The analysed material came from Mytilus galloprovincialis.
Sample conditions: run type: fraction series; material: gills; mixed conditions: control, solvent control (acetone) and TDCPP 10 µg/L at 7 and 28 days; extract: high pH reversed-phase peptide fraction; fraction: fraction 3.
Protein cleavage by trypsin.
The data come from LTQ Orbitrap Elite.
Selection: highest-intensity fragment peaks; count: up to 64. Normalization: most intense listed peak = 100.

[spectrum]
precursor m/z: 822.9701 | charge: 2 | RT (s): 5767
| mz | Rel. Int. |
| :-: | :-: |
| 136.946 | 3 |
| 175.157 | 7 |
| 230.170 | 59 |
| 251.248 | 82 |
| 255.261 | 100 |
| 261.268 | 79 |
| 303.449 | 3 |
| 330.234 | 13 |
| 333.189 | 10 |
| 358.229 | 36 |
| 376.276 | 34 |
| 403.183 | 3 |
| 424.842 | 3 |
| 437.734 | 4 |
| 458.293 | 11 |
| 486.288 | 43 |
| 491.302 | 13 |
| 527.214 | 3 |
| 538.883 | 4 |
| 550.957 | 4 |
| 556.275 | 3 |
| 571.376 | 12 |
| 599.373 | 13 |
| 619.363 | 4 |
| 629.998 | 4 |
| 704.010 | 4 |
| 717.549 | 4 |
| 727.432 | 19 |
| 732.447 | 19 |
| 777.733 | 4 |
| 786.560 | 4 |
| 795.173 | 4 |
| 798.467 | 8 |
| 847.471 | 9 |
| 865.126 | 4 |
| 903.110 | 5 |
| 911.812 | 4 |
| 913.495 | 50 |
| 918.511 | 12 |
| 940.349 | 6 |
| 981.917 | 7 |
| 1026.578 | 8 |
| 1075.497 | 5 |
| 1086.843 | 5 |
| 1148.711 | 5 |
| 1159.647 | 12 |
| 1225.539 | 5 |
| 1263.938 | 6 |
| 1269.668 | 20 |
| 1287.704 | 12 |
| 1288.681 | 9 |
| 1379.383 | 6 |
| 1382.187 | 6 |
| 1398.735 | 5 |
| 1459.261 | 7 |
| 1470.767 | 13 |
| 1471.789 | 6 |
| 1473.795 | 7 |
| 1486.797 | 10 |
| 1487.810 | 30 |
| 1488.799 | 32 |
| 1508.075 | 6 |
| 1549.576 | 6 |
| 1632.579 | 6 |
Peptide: (tmt)-QQIQADLQDK(tmt)
Conf.: secure, 99%
Modifications: a TMT 6/10/11-plex tag on the N-terminus and a TMT 6/10/11-plex tag on K10; Elemental formula: C65[13C]8H123N17[15N]2O23; Theoretical neutral mass: 1643.9248 Da; Precursor mass error: +0.5 ppm; Share of listed intensity explained: 43%
Fragment ions: 376.276 y1, 491.302 y2, 619.363 y3, 732.447 y4, 847.471 y5, 918.511 y6, 1159.647 y8, 1287.704 y9, 358.229 b1, 486.288 b2, 599.373 b3, 727.432 b4, 798.467 b5, 913.495 b6, 1026.578 b7, 1269.668 b9, 330.234 a1, 458.293 a2, 571.376 a3, 230.170 cleaved tag